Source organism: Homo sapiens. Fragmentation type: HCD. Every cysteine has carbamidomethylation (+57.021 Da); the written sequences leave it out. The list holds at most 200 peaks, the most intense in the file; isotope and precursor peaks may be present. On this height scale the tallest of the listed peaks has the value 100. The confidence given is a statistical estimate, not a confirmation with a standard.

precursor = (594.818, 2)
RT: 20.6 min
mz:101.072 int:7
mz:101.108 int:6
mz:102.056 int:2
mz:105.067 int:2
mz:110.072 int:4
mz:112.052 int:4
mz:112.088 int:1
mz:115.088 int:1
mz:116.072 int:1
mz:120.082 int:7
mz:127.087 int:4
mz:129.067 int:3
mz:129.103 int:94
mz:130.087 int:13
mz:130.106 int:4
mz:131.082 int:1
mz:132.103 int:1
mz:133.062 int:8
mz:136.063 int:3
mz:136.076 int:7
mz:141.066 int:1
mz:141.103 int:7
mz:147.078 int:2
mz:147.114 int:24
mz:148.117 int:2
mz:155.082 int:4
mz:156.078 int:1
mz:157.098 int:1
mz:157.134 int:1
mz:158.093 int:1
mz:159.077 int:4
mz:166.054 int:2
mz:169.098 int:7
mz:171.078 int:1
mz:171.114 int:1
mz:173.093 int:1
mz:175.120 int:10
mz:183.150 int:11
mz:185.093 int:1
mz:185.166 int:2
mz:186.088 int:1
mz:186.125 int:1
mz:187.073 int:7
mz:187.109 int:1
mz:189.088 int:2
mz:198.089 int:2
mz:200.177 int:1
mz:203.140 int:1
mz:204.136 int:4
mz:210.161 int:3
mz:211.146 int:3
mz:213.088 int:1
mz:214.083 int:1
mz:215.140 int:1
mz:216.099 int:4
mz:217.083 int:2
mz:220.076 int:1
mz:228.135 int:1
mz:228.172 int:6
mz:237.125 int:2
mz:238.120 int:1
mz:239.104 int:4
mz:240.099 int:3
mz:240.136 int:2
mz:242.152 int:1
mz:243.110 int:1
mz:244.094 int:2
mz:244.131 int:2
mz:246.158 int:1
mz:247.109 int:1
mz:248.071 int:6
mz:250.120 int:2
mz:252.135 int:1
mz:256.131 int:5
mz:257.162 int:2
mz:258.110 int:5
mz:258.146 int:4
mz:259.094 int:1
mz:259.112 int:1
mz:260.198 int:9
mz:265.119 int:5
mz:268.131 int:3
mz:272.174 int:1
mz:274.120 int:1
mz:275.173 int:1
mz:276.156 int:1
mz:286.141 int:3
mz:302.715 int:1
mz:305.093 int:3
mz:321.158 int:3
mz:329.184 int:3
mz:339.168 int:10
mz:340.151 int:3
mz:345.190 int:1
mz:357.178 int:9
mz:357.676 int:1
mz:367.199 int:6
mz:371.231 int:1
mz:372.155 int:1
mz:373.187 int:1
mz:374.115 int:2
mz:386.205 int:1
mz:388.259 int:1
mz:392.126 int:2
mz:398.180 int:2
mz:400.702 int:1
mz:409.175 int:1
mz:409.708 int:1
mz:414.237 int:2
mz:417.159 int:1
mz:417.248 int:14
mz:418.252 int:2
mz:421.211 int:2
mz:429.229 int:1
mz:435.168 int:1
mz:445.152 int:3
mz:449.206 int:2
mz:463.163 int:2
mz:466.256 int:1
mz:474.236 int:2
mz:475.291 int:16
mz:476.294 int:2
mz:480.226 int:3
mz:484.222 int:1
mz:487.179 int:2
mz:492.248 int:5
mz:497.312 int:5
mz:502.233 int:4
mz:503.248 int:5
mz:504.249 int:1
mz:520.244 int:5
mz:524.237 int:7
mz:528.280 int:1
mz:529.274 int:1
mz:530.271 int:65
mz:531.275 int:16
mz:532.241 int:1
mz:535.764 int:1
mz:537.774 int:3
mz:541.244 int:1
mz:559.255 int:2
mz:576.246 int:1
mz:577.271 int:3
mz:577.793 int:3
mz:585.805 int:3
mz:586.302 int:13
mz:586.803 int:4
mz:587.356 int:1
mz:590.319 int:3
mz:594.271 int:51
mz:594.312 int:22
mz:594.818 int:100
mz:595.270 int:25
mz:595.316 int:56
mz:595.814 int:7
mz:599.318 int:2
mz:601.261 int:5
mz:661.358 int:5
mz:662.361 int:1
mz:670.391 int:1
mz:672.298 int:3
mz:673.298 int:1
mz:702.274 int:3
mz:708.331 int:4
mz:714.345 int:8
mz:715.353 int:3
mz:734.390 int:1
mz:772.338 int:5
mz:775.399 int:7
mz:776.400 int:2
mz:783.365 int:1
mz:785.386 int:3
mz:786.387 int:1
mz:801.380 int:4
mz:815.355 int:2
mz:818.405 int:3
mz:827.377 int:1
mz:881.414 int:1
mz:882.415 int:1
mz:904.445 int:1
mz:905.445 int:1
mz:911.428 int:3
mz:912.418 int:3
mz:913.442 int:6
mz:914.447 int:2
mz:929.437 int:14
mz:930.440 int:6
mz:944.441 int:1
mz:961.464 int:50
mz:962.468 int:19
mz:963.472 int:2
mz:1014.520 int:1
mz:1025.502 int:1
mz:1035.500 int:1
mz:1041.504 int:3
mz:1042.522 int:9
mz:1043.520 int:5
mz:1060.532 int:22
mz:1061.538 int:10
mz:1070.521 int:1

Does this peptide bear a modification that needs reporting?
No modification to report.

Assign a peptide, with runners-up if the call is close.
KVGENADSQIK
Estimated confidence: almost certain

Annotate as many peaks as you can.
101.072: immonium Q | 101.108: a1 | 102.056: immonium E | 129.103: y1-H2O | 130.087: y1-NH3 | 130.106: y1-H2O iso1 | 147.114: y1 | 148.117: y1 iso1 | 200.177: a2 | 210.161: b2-H2O | 211.146: b2-NH3 | 228.172: b2 | 256.131: b5-NH3++ | 260.198: y2 | 268.131: int(VGE-H2O) | 286.141: int(VGE) | 329.184: int(SQI) | 371.231: y3-NH3 | 372.155: int(GENA) | 388.259: y3 | 414.237: b4 | 475.291: y4 | 476.294: y4 iso1 | 528.280: b5 | 586.302: precursor-NH3++ | 586.803: precursor-NH3++ iso1 | 590.319: y5 | 594.818: precursor++ | 595.316: precursor++ iso1 | 595.814: precursor++ iso2 | 599.318: b6 | 661.358: y6 | 662.361: y6 iso1 | 714.345: b7 | 715.353: b7 iso1 | 775.399: y7 | 776.400: y7 iso1 | 783.365: b8-H2O | 801.380: b8 | 904.445: y8 | 905.445: y8 iso1 | 911.428: b9-H2O | 912.418: b9-NH3 | 929.437: b9 | 930.440: b9 iso1 | 944.441: y9-NH3 | 961.464: y9 | 962.468: y9 iso1 | 963.472: y9 iso2 | 1014.520: a10 | 1025.502: b10-NH3 | 1042.522: b10 | 1043.520: b10 iso1 | 1060.532: y10 | 1061.538: y10 iso1